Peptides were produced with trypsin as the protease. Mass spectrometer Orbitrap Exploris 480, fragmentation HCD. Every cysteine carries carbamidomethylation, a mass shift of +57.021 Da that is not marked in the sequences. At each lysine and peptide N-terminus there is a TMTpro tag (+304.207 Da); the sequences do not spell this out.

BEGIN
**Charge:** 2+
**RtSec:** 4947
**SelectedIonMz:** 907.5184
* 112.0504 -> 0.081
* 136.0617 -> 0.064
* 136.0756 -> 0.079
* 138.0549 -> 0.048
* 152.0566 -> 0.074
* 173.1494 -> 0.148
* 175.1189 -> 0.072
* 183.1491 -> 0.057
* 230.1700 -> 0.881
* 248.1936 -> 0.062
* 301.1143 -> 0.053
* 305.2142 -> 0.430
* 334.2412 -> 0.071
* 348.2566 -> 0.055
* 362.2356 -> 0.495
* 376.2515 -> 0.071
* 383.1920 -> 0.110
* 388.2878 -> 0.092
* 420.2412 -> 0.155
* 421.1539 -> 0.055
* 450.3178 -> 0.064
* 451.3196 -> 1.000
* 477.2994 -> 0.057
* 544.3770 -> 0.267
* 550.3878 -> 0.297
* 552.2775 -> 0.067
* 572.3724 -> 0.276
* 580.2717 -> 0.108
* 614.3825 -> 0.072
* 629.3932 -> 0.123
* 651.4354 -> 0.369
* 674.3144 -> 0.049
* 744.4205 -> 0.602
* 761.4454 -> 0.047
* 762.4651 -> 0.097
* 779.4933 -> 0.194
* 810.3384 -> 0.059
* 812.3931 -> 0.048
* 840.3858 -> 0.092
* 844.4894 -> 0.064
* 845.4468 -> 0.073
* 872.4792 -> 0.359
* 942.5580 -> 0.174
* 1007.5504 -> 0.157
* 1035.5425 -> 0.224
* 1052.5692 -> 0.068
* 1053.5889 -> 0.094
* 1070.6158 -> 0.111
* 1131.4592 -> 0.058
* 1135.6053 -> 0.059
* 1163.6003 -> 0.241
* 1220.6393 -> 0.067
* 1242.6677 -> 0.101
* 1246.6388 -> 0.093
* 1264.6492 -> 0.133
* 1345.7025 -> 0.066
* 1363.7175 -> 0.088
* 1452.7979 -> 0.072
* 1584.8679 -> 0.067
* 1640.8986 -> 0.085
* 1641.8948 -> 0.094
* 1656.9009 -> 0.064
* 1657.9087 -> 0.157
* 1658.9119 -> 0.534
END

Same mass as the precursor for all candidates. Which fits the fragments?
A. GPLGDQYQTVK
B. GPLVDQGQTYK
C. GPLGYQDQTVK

Candidate A.

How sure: 0.99
Interpreted peaks: 451.3196: y1 | 744.4205: b5 | 362.2356: b1 | 305.2142: intact tag | 651.4354: y3 | 872.4792: b6 | 550.3878: y2 | 572.3724: b3 | 544.3770: a3 | 1163.6003: b8 | 1035.5425: b7 | 779.4933: y4 | 942.5580: y5 | 1007.5504: a7 | 1264.6492: b9 | 629.3932: b4 | 1070.6158: y6 | 383.1920: PLGD internal | 1242.6677: y8 | 762.4651: y4-NH3 | 1053.5889: y6-NH3 | 1246.6388: b9-H2O | 1363.7175: b10 | 136.0756: immonium Y | 1452.7979: y10 | 334.2412: a1 | 1345.7025: b10-H2O | 844.4894: a6 | 1135.6053: a8 | 301.1143: GDQ internal | 674.3144: PLGDQY internal